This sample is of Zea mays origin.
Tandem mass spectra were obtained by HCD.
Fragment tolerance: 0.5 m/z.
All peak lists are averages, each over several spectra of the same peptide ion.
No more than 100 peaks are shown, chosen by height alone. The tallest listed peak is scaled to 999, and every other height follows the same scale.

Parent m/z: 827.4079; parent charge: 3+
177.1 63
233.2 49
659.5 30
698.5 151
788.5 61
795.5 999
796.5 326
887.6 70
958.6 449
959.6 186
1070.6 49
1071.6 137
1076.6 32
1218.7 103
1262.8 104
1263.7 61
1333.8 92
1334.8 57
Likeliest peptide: SAGFSEQVVELDFLYPSEGIHR, 90%
Modified residues: none | Formula: C112H166N28O36 | Calculated monoisotopic mass: 2479.2020 Da | Intensity explained: 88% | Backbone bonds with an ion: 6 of 21
Marked peaks:
698.5 y(6)
795.5 y(7) +P
958.6 y(8) +Y
1071.6 y(9) +L
1218.7 y(10) +F
1333.8 y(11) +D
1262.8 b(12)
796.5 y(7) isotope
959.6 y(8) isotope
1263.7 b(12) isotope
1334.8 y(11) isotope